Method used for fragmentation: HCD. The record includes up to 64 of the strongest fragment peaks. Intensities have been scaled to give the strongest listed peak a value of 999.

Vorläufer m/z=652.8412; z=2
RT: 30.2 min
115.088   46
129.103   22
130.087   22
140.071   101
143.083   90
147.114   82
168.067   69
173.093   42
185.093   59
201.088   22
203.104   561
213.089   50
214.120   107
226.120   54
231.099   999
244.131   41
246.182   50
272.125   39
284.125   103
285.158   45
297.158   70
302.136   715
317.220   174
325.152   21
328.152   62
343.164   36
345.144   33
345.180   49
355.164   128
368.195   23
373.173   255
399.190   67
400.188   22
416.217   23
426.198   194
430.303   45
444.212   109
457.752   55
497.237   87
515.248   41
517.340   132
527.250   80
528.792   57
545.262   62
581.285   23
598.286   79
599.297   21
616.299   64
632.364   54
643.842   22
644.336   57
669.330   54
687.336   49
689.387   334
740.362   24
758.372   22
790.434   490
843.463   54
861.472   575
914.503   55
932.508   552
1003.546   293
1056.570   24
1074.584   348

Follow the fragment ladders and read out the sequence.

Converting the precursor at m/z 652.8412 (2+) to neutral mass gives 1303.668 Da.

y series, read from the C-terminus, beginning at water plus a proton (19.018):
y1 147.114: +128.096 = K
y2 246.182: +99.068 = V
y3 317.220: +71.038 = A
y4 430.303: +113.083 = L/I
y5 517.340: +87.037 = S
y6 632.364: +115.024 = D
y7 689.387: +57.023 = G
y8 790.434: +101.047 = T
y9 861.472: +71.038 = A
y10 932.508: +71.036 = A
y11 1003.546: +71.038 = A
y12 1074.584: +71.038 = A
Last y -> MH+ (whole peptide): 230.09 = a gap that could be E + T, or M + V

b ladder, read from the N-terminal end, beginning with a proton (1.007):
b2 231.099: +230.092 = a gap that could be E + T, or M + V
b3 302.136: +71.037 = A
b4 373.173: +71.037 = A
b5 444.212: +71.039 = A
b6 515.248: +71.036 = A
b7 616.299: +101.051 = T

Sequence with mass gaps: [230.092]AAAATGDSLAVK. Each L may be isoleucine.

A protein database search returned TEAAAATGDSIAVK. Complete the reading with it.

230.092 Da is TE, whose residues add up to 230.090.
The whole peptide comes to 1303.662 Da, against 1303.668 measured.

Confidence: 0.99
Peaks accounted for: 115.088 [AA-CO internal]; 129.103 [y1-H2O+]; 130.087 [y1-NH3+]; 143.083 [AA internal]; 147.114 [y1+]; 173.093 [AT internal]; 201.088 [EA internal]; 203.104 [a2+]; 213.089 [b2-H2O+]; 214.120 [AAA internal]; 226.120 [AAT-H2O internal]; 231.099 [b2+]; 244.131 [AAT internal]; 246.182 [y2+]; 272.125 [EAA internal]; 284.125 [b3-H2O+]; 285.158 [AAAA internal]; 302.136 [b3+]; 317.220 [y3+]; 343.164 [EAAA internal]; 345.144 [ATGD internal]; 345.180 [a4+]; 355.164 [b4-H2O+]; 373.173 [b4+]; 416.217 [a5+]; 426.198 [b5-H2O+]; 430.303 [y4+]; 444.212 [b5+]; 457.752 [y10-H2O++]; 497.237 [b6-H2O+]; 515.248 [b6+]; 517.340 [y5+]; 528.792 [y12-H2O++]; 598.286 [b7-H2O+]; 616.299 [b7+]; 632.364 [y6+]; 643.842 [precursor-H2O++]; 689.387 [y7+]; 790.434 [y8+]; 843.463 [y9-H2O+]; 861.472 [y9+]; 914.503 [y10-H2O+]; 932.508 [y10+]; 1003.546 [y11+]; 1056.570 [y12-H2O+]; 1074.584 [y12+]